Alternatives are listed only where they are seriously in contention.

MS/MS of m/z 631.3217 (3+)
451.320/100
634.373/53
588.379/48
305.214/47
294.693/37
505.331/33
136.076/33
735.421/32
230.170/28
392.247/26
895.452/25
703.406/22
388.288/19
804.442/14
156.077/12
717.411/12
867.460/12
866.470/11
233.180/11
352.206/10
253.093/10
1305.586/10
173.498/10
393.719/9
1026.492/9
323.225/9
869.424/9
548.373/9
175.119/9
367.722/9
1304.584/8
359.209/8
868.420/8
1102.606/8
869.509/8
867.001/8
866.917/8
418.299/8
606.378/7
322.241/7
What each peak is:
451.32 → y1
588.38 → y2
294.69 → y2++
703.41 → y3
352.21 → y3++
866.47 → y4
392.25 → b1
505.33 → b2
634.37 → b3
735.42 → b4
895.45 → b5
1026.49 → b6
1304.58 → b8
717.41 → b4-H2O
606.38 → a3
867.46 → a5
253.09 → int(DH)
136.08 → Y immonium
305.21 → tag ion
1305.59 → b8 iso1
Putative IDs:
1. [TMTpro]-SLETC[Carbamidomethyl]MYDHK[TMTpro], probability 99%
Elemental formula: C69[13C]14H132N16[15N]4O25S2
Calculated monoisotopic mass: 1890.9465 Da
Error: -1.7 ppm
Intensity explained: 72%
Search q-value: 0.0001

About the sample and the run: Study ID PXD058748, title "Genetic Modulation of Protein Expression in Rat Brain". The specimen is from Rattus norvegicus. Experimental condition: material: whole brain. Enzyme used for proteolysis: trypsin. Spectra from Orbitrap Fusion, fragmentation method HCD.